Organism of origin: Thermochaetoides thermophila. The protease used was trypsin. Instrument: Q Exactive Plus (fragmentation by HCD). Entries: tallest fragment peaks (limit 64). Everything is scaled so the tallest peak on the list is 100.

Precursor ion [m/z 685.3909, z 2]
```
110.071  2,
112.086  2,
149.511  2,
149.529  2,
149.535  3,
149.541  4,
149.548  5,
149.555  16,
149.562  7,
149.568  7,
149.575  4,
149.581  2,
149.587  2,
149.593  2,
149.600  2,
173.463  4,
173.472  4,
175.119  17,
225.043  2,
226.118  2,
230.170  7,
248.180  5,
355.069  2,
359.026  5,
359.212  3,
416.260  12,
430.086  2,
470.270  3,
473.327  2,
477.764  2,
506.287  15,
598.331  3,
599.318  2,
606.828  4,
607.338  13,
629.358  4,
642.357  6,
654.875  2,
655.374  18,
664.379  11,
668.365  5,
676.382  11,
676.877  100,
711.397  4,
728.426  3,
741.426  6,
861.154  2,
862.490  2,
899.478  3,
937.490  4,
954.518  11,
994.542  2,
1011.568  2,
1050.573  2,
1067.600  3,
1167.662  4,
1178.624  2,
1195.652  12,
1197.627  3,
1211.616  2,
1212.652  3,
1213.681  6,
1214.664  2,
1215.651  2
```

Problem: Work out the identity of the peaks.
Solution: 175.12 = y1 +R, 416.26 = y3 +LQ, 642.36 = y5 +PE, 741.43 = y6 +V, 1011.57 = y8 +NR, 506.29 = y8^2, 359.21 = b1 +[TMT6plex]-E, 629.36 = b3 +NR, 728.43 = b4 +V, 954.52 = b6 +PE, 477.76 = b6^2, 1067.60 = b7 +L, 1195.65 = b8 +Q, 598.33 = b8^2, 994.54 = y8-17, 711.40 = b4-17, 937.49 = b6-17, 1050.57 = b7-17, 1178.62 = b8-17, 1167.66 = a8, 676.38 = precursor-18^2, 676.88 = precursor-17^2, 112.09 = R-17 immonium, 230.17 = whole tag

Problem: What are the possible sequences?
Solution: [TMT6plex]-ENRVPELQR, high

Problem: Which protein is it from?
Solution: Cytochrome c oxidase subunit 7 (CTHT_0067820, G0SGW6, Chaetomium thermophilum), residues 7 to 15.